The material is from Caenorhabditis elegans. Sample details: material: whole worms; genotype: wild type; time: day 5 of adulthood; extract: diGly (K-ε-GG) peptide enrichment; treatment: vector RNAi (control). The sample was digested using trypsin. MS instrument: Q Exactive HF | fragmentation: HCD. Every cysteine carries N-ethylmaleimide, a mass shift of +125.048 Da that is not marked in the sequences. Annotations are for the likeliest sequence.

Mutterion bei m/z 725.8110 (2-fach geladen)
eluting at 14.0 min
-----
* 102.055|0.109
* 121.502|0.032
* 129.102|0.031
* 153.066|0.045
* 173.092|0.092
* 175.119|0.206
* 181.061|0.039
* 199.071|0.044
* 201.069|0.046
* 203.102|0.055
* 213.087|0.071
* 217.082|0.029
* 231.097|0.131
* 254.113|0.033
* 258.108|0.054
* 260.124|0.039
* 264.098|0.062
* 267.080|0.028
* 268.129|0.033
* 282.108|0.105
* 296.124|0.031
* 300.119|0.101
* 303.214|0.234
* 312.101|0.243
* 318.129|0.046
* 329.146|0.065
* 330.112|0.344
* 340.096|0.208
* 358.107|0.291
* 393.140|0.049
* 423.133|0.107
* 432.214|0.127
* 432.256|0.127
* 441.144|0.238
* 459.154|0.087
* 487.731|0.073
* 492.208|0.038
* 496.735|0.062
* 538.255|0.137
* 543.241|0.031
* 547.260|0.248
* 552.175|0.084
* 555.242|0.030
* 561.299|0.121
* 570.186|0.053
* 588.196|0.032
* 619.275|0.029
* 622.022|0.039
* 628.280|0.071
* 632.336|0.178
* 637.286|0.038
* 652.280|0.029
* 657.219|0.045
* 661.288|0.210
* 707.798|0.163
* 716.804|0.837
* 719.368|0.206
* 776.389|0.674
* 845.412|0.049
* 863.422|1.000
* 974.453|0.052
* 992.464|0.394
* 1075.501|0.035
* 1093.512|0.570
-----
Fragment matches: 102.06 is a1, 175.12 is y1, 199.07 is ES-H2O internal, 203.10 is TE-CO internal, 213.09 is TE-H2O internal, 217.08 is ES internal, 231.10 is TE internal, 300.12 is TES-H2O internal, 303.21 is y2, 318.13 is TES internal, 330.11 is a2, 340.10 is b2-H2O, 358.11 is b2, 432.21 is y8 2+, 432.26 is y3, 441.14 is b3-H2O, 459.15 is b3, 487.73 is y9-H2O 2+, 496.74 is y9 2+, 538.26 is y10-H2O 2+, 547.26 is y10 2+, 561.30 is y4, 570.19 is b4-H2O, 588.20 is b4, 632.34 is y5, 652.28 is y11-H2O 2+, 657.22 is b5-H2O, 661.29 is y11 2+, 716.80 is parent-H2O 2+, 719.37 is y6, 776.39 is y7, 845.41 is y8-H2O, 863.42 is y8, 974.45 is y9-H2O, 992.46 is y9, 1075.50 is y10-H2O, 1093.51 is y10
Putative peptide: ECTESGSAEEKR
Estimated probability: 99%
PTMs: only the fixed ones
Monoisotopic mass: 1449.6042 Da
Intensity explained: 82%
Bonds covered: 11 of 11
Protein's organism: Caenorhabditis elegans